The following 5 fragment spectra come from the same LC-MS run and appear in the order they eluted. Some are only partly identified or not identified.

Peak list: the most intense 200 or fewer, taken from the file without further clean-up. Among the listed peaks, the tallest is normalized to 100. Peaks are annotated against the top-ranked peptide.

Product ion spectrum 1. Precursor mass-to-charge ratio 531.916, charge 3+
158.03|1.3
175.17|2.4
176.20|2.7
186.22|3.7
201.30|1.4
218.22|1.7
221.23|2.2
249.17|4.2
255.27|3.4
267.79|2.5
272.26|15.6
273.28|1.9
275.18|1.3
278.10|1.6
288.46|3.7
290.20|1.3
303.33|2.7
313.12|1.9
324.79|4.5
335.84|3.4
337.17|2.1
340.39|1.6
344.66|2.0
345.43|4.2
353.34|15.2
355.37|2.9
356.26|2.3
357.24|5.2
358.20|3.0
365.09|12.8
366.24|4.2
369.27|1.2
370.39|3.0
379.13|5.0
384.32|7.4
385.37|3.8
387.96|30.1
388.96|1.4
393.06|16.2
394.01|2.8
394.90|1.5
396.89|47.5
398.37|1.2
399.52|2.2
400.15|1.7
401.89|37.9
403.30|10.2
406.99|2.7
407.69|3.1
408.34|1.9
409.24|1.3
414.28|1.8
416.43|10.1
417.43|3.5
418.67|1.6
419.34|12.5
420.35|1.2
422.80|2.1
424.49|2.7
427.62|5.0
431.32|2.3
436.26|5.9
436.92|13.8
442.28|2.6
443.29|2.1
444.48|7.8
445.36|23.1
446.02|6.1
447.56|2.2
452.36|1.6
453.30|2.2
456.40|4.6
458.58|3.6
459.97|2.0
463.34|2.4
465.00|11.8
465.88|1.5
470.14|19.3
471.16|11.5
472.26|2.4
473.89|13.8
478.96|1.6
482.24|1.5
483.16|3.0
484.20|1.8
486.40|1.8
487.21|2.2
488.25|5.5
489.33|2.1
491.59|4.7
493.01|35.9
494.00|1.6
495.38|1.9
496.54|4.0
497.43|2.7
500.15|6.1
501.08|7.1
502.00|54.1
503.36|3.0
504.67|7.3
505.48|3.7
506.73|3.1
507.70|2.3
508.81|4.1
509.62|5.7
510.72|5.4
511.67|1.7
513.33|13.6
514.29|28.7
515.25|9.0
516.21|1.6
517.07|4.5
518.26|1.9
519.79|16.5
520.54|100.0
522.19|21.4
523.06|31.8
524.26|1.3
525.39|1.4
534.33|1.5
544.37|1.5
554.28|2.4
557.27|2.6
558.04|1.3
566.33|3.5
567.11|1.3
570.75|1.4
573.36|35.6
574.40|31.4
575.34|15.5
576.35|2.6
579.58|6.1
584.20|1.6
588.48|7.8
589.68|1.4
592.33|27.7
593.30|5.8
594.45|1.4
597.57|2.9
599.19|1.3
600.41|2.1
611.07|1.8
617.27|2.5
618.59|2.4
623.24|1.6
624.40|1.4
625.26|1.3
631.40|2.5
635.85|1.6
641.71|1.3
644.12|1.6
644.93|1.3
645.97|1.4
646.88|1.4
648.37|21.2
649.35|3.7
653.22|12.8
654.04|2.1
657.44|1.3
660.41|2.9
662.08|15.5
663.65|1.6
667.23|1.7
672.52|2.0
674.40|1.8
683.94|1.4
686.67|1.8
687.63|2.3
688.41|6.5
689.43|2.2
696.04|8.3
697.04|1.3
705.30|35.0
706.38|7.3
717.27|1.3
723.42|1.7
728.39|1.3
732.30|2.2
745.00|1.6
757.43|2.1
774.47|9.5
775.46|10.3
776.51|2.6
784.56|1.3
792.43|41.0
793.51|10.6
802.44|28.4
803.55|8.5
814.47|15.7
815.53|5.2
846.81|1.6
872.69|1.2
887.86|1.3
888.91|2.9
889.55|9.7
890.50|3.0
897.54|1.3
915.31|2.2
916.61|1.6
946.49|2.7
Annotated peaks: 186.22 [b2], 272.26 [y2], 353.34 [y6^2], 396.89 [y7^2], 401.89 [b7^2], 419.34 [y3], 420.35 [y3 M+1], 445.36 [b8^2 or b4-H2O], 463.34 [b4], 465.00 [b9-H2O^2], 473.89 [b9^2], 502.00 [y9^2], 592.33 [b5], 593.30 [b5 M+1], 648.37 [y5], 649.35 [y5 M+1], 662.08 [b12^2], 696.04 [y12-H2O^2], 705.30 [y6], 706.38 [y6 M+1], 792.43 [y7], 793.51 [y7 M+1], 802.44 [b7], 803.55 [b7 M+1], 889.55 [b8], 890.50 [b8 M+1], 946.49 [b9]
ID: GKYNEPLSGNDM[+15.9949]PR (almost certain, 99%)
Modified residues: oxidation on M12 | Matched intensity: 34% | Bonds covered: 8 of 13 | Specificity: one end was not made by the enzyme

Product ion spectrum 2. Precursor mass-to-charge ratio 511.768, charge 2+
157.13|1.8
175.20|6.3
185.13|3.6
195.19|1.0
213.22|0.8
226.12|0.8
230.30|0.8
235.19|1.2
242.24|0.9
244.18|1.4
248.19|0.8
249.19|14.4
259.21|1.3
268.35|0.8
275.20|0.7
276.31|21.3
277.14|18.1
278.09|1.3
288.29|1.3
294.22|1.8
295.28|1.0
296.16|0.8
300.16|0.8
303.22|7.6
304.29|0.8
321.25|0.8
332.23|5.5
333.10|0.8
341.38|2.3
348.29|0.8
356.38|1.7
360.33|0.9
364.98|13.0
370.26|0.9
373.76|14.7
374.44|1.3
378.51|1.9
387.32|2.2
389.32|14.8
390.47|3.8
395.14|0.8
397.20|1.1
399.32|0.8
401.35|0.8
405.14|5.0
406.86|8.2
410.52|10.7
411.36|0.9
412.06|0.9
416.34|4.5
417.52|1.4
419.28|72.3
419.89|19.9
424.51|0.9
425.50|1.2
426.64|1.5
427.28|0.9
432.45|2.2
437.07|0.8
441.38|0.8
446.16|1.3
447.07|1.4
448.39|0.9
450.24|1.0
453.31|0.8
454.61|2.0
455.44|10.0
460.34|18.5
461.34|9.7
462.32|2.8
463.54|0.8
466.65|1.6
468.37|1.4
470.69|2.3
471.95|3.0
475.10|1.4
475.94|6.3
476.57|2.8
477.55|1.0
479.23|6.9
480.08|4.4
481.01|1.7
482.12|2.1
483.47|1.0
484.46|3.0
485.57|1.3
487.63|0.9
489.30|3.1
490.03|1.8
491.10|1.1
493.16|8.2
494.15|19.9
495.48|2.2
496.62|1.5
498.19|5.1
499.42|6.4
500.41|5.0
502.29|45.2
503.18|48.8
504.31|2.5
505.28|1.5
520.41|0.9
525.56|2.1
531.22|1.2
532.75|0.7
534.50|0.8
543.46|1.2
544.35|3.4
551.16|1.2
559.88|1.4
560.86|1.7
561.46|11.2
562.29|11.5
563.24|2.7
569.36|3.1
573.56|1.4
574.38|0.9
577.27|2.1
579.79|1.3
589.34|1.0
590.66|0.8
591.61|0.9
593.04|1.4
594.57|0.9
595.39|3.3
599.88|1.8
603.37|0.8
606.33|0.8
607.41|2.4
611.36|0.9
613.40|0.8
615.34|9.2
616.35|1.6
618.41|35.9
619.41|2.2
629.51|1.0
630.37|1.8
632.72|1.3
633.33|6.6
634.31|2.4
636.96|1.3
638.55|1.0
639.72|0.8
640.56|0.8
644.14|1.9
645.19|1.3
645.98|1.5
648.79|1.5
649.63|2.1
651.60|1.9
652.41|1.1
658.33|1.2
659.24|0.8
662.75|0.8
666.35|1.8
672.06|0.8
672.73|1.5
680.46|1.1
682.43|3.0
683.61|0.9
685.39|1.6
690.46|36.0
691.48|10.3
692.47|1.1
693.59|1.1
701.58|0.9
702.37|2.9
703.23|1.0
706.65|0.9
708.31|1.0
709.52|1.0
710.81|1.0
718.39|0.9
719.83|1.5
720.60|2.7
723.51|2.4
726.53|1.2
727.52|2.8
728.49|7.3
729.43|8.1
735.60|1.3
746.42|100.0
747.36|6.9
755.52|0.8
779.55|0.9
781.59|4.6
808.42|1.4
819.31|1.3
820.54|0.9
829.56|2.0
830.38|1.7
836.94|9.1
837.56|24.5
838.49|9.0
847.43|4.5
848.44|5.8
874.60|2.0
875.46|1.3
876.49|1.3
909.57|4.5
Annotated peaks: 175.20 [y1], 185.13 [b2], 276.31 [y2], 332.23 [b3], 389.32 [y3], 390.47 [y3 M+1], 410.52 [y7-H2O^2], 419.28 [y7^2], 460.34 [y4], 502.29 [prec-H2O^2], 503.18 [prec-NH3^2], 561.46 [y5], 562.29 [b5], 563.24 [b5 M+1], 615.34 [b6-H2O], 616.35 [b6-H2O M+1], 633.33 [b6], 634.31 [b6 M+1], 690.46 [y6], 691.48 [y6 M+1], 728.49 [b7-H2O], 746.42 [b7], 747.36 [b7 M+1], 829.56 [b8-H2O], 837.56 [y7], 838.49 [y7 M+1], 847.43 [b8]
ID: ALM[+15.9949]ETAITR selected as M+1 (highly likely, 90%) / LYQDSIQR (less likely, 5%)
The fragments do not clearly separate these candidates.
Modified residues: oxidation on M3 | Matched intensity: 52% | Bonds covered: 7 of 8

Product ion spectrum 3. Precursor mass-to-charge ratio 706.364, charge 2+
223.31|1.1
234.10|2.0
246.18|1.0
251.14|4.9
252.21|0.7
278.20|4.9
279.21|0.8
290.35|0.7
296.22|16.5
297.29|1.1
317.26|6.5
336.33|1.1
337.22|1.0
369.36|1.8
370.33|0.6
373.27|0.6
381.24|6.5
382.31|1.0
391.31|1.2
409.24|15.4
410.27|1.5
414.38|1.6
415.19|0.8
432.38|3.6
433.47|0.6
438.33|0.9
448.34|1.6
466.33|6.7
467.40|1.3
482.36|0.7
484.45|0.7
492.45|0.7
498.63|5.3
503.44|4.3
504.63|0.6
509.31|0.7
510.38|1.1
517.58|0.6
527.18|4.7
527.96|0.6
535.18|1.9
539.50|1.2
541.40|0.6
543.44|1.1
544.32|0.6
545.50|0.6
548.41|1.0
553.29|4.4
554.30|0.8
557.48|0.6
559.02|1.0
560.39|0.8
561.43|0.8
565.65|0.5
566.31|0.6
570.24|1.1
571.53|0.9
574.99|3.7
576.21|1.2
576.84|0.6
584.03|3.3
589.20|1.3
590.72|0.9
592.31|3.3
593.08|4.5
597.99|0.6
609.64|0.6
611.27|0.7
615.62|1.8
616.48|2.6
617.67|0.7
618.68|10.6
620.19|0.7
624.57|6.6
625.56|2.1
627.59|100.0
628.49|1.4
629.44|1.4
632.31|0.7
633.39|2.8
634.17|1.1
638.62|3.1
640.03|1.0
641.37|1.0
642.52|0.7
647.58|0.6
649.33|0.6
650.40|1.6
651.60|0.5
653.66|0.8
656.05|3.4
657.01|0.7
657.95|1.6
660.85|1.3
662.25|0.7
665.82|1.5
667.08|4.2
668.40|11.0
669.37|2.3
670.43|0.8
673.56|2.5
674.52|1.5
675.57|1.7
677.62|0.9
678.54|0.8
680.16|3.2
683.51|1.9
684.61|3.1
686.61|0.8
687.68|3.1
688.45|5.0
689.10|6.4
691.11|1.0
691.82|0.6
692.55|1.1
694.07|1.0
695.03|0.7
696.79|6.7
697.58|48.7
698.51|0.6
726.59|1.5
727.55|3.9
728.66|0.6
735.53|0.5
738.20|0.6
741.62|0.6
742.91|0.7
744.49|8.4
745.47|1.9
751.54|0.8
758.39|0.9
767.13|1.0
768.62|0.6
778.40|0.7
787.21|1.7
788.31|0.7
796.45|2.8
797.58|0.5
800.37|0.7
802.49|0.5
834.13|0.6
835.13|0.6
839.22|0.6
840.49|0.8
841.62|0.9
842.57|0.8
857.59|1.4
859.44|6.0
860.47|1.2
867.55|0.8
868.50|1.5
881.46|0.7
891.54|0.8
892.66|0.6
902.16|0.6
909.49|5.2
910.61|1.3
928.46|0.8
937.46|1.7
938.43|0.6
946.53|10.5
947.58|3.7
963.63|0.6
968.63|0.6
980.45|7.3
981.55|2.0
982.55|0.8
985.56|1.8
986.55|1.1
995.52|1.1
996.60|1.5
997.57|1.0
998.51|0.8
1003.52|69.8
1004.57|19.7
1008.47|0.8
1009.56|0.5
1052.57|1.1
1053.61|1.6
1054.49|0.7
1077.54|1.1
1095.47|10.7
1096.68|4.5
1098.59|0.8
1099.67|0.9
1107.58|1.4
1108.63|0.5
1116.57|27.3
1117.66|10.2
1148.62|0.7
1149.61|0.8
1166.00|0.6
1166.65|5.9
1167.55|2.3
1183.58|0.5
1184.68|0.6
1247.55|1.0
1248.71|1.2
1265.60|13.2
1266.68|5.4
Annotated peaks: 278.20 [b3-H2O], 296.22 [b3], 317.26 [y3], 381.24 [a4], 409.24 [b4], 410.27 [b4 M+1], 432.38 [y4], 433.47 [y4 M+1], 466.33 [b5], 467.40 [b5 M+1], 503.44 [y5], 504.63 [y5 M+1], 553.29 [b6], 554.30 [b6 M+1], 616.48 [y6], 617.67 [y6 M+1], 627.59 [y12^2], 656.05 [y13^2], 668.40 [b7], 669.37 [b7 M+1], 697.58 [prec-H2O^2], 744.49 [y7], 745.47 [y7 M+1], 796.45 [b8], 797.58 [b8 M+1], 859.44 [y8], 860.47 [y8 M+1], 909.49 [b9], 910.61 [b9 M+1], 946.53 [y9], 947.58 [y9 M+1], 980.45 [b10], 981.55 [b10 M+1], 1003.52 [y10], 1004.57 [y10 M+1], 1095.47 [b11], 1116.57 [y11], 1117.66 [y11 M+1], 1166.65 [b12], 1167.55 [b12 M+1], 1265.60 [b13], 1266.68 [b13 M+1]
ID: TGHLGSDQLADAVK (almost certain, 99%)
Modified residues: none | Matched intensity: 67% | Bonds covered: 13 of 13 | Specificity: one end was not made by the enzyme

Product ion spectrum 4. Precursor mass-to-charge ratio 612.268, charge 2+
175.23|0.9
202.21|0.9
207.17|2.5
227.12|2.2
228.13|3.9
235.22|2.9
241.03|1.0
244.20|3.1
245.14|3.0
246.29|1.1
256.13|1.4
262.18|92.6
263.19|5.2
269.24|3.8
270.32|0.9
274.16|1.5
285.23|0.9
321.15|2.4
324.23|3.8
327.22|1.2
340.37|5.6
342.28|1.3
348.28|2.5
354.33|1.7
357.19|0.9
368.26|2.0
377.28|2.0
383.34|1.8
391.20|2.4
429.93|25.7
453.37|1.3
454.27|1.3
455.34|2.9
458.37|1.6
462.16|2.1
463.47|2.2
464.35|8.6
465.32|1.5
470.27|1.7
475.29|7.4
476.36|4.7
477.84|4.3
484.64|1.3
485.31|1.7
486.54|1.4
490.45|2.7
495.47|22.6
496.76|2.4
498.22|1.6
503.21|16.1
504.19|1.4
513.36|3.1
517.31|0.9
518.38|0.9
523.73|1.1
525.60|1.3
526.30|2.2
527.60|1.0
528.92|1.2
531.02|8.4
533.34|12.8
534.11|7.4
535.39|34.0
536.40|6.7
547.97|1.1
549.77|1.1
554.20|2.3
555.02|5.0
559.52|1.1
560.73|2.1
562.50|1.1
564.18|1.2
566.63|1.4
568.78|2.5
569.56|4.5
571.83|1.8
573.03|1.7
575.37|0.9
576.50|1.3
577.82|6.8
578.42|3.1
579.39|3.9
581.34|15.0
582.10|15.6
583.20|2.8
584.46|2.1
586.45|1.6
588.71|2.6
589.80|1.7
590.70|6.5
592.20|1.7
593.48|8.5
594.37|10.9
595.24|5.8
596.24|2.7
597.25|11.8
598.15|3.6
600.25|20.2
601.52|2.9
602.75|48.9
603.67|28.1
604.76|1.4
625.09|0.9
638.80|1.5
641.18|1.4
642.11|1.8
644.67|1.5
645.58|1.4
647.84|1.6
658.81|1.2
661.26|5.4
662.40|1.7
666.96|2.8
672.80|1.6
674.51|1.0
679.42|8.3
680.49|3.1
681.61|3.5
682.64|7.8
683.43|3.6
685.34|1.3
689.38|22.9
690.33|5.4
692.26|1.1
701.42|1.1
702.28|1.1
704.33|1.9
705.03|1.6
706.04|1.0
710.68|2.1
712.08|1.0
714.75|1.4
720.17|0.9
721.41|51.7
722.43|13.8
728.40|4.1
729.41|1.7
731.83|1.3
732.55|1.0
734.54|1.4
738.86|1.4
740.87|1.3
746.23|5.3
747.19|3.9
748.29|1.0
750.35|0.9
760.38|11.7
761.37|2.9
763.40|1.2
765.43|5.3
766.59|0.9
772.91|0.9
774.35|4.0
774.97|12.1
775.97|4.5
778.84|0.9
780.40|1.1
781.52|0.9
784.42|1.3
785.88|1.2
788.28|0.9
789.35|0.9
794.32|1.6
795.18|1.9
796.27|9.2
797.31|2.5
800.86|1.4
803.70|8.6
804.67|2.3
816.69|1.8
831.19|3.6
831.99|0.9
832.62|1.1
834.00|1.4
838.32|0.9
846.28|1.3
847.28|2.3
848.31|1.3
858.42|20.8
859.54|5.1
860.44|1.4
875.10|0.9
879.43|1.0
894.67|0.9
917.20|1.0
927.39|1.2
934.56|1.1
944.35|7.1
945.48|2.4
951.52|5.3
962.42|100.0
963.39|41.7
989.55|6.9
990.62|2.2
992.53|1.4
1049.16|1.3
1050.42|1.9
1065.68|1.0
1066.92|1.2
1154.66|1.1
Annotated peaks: 207.17 [a2], 235.22 [b2], 244.20 [y2-H2O], 262.18 [y2], 348.28 [b3-H2O], 377.28 [y3], 429.93 [y7^2], 464.35 [y4], 465.32 [y4 M+1], 475.29 [a4], 495.47 [y8^2], 503.21 [b4], 504.19 [b4 M+1], 531.02 [y9^2], 535.39 [y5], 536.40 [y5 M+1], 689.38 [b5], 690.33 [b5 M+1], 721.41 [y6], 722.43 [y6 M+1], 760.38 [b6], 761.37 [b6 M+1], 858.42 [y7], 859.54 [y7 M+1], 944.35 [b8-H2O], 945.48 [b8-H2O M+1], 962.42 [b8], 963.39 [b8 M+1], 989.55 [y8], 990.62 [y8 M+1]
ID: YAMHWASDSR (almost certain, 99%)
Modified residues: none | Matched intensity: 50% | Bonds covered: 8 of 9 | Specificity: one end was not made by the enzyme

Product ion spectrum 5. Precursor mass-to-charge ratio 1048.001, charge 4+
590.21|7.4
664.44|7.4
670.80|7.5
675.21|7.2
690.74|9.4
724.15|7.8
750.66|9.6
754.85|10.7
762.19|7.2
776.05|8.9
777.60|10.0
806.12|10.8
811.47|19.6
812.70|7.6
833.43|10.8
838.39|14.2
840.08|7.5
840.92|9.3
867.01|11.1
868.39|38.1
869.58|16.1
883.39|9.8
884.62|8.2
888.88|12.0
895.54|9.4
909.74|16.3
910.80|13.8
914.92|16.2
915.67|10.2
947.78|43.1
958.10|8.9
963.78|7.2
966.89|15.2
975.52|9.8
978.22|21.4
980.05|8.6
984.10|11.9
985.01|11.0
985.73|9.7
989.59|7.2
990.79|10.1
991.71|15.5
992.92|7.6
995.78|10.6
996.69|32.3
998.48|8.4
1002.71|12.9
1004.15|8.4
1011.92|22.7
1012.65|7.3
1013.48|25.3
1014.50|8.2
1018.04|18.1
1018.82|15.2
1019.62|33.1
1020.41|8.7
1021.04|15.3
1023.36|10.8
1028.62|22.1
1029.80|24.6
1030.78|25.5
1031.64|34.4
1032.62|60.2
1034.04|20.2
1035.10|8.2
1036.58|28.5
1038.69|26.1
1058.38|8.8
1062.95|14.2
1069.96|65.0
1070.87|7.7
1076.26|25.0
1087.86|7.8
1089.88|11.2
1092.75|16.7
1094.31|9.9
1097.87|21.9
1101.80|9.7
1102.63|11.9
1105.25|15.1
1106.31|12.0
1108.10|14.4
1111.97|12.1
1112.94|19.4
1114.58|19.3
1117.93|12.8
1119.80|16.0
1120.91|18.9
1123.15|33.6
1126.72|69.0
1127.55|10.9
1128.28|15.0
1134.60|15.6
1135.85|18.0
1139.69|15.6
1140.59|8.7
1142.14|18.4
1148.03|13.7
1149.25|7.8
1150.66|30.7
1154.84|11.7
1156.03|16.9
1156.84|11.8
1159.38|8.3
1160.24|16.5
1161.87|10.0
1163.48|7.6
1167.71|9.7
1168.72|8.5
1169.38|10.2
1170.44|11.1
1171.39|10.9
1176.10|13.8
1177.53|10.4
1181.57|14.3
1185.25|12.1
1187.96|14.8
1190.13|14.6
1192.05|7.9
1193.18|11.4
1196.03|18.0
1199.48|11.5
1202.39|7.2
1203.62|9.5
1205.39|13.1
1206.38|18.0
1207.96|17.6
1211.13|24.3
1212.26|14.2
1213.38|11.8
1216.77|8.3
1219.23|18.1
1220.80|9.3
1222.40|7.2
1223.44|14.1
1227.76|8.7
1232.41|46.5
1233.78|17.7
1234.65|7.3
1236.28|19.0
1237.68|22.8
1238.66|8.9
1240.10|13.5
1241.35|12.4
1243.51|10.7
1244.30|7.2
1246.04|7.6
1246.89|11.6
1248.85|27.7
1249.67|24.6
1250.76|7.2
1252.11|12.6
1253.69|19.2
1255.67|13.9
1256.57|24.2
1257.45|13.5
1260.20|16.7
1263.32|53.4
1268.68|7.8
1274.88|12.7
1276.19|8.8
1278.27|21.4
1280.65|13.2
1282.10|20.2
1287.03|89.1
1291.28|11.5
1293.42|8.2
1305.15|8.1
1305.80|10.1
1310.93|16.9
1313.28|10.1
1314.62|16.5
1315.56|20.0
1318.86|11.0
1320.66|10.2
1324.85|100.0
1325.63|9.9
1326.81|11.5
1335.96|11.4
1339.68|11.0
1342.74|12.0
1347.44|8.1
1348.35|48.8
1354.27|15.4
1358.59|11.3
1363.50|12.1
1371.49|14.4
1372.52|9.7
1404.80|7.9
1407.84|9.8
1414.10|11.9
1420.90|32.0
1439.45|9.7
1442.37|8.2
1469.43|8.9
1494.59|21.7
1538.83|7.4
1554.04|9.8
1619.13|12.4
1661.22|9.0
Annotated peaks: none made
ID: not identified

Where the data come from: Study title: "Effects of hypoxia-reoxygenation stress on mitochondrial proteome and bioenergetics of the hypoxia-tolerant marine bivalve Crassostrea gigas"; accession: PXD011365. Sample origin: Magallana gigas. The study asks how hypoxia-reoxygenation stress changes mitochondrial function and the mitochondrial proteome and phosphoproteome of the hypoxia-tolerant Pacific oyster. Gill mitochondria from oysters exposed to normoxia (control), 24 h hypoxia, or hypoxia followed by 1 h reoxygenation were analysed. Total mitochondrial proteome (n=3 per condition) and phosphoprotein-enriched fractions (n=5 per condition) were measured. Experimental condition: material: gill mitochondria. The proteins had been digested by trypsin. Precursor fragmentation: CID. Expect fragment mass errors of up to 0.5 m/z.